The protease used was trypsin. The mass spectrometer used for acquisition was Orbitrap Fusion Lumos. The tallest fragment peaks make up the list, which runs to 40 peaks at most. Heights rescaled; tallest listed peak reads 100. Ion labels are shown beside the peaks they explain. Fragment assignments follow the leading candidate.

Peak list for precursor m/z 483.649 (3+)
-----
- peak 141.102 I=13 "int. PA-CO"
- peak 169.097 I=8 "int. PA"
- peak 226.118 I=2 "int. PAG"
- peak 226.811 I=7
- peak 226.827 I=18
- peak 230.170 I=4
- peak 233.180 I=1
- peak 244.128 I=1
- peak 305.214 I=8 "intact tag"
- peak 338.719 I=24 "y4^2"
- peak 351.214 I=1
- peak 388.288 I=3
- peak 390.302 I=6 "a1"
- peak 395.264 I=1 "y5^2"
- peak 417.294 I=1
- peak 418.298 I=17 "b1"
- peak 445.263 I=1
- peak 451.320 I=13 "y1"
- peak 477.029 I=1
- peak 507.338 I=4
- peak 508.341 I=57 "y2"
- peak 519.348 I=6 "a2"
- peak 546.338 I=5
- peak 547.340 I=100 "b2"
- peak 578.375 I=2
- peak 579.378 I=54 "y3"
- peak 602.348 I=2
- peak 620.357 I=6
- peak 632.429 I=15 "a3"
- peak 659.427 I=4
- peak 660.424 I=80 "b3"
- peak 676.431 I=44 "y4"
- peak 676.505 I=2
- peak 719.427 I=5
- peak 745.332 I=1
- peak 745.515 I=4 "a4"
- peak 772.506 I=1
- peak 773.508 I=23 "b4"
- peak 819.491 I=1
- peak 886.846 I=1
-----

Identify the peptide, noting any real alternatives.
[+304.2071]-LEILPAGK[+304.2071]
Match confidence: 99%

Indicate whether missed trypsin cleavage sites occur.
There are none.